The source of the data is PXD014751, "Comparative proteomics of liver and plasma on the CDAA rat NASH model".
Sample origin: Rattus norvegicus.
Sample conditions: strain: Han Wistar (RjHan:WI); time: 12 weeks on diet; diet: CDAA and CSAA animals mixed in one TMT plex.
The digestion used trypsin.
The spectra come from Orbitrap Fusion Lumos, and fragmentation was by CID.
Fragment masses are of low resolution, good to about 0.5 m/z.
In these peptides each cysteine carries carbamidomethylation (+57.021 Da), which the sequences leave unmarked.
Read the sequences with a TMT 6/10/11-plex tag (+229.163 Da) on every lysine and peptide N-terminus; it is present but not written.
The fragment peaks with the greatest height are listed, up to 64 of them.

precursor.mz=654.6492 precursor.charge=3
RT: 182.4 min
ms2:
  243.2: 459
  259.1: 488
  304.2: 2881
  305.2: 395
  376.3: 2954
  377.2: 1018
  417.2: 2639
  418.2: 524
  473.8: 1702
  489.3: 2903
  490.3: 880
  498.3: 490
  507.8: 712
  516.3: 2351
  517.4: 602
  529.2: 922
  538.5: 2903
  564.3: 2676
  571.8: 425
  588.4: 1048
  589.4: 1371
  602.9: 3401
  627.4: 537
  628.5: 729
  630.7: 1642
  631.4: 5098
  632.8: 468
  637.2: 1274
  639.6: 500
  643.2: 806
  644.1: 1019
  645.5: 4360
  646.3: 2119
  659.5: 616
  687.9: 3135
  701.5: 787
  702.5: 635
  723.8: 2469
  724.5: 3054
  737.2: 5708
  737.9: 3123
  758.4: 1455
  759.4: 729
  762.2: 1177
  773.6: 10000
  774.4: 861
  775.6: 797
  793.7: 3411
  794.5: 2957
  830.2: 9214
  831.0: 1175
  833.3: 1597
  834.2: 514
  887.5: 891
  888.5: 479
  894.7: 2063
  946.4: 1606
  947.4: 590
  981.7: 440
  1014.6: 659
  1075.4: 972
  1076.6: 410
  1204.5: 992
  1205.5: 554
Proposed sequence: EDDEDLEELEVLER
Estimated probability: 0.99
Alternatives: n/a
Molecular formula: C79[13C]4H133N18[15N]O35 | Calculated mass: 1960.9316 Da | Intensity explained: 53% | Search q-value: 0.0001 | Precursor neutral mass: 1960.926 Da
Peak assignments:
* 773.6 = b11^2+
* 830.2 = b12^2+
* 645.5 = y5
* 602.9 = b8^2+
* 538.5 = b7^2+
* 304.2 = y2
* 417.2 = y3
* 723.8 = b10^2+
* 516.3 = y4
* 646.3 = y5 isotope
* 894.7 = b13^2+
* 473.8 = b6^2+
* 946.4 = b6
* 833.3 = b5
* 758.4 = y6
* 1204.5 = b8
* 1075.4 = b7
* 529.2 = b7-H2O^2+
* 887.5 = y7
* 759.4 = y6 isotope
* 659.5 = b9^2+
* 517.4 = y4 isotope
* 947.4 = b6 isotope
* 1205.5 = b8 isotope
* 627.4 = y5-H2O
* 418.2 = y3 isotope
* 834.2 = b5 isotope
* 498.3 = y4-H2O
* 888.5 = y7 isotope
* 1076.6 = b7 isotope